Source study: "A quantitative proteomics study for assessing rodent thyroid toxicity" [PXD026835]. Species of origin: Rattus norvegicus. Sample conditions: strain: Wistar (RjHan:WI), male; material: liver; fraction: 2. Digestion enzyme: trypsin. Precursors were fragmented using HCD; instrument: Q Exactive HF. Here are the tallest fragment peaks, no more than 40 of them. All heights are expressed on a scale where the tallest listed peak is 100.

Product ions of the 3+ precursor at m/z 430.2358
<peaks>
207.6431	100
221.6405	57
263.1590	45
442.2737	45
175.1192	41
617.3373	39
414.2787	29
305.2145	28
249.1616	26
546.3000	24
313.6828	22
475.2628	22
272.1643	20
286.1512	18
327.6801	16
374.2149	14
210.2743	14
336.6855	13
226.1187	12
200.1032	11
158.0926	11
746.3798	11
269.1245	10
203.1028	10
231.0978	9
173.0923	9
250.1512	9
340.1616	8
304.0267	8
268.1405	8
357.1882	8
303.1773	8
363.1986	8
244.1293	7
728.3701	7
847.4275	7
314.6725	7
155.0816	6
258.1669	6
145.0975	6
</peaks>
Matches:
1. (tmtpro)-HTEAATAQR [99%]
Mods: a TMTpro tag on the N-terminus
Molecular formula: C47[13C]7H90N16[15N]2O18
Precursor mass error: -0.0 ppm
Intensity explained: 71%
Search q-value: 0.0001
Protein match: Heterogeneous nuclear ribonucleoprotein D0 (Hnrnpd, Q9JJ54)
Organism: Rattus norvegicus
Precursor neutral mass: 1287.686 Da
Assignments: 221.6405 -> b(1) 2+ | 263.1590 -> b(2)-H2O 2+ | 442.2737 -> b(1) | 175.1192 -> y(1) | 617.3373 -> y(6) | 414.2787 -> a(1) | 305.2145 -> whole tag | 546.3000 -> y(5) | 475.2628 -> y(4) | 272.1643 -> b(2) 2+ | 286.1512 -> y(2)-NH3 | 327.6801 -> b(3)-H2O 2+ | 374.2149 -> y(3) | 336.6855 -> b(3) 2+ | 226.1187 -> int(AAT-H2O) | 200.1032 -> int(AQ) | 158.0926 -> y(1)-NH3 | 746.3798 -> y(7) | 203.1028 -> int(TE-CO) | 231.0978 -> int(TE) | 173.0923 -> int(AT) | 357.1882 -> y(3)-NH3 | 303.1773 -> y(2) | 363.1986 -> b(4)-H2O 2+ | 244.1293 -> int(AAT) | 728.3701 -> y(7)-H2O | 847.4275 -> y(8) | 155.0816 -> int(AT-H2O) | 145.0975 -> int(AT-CO)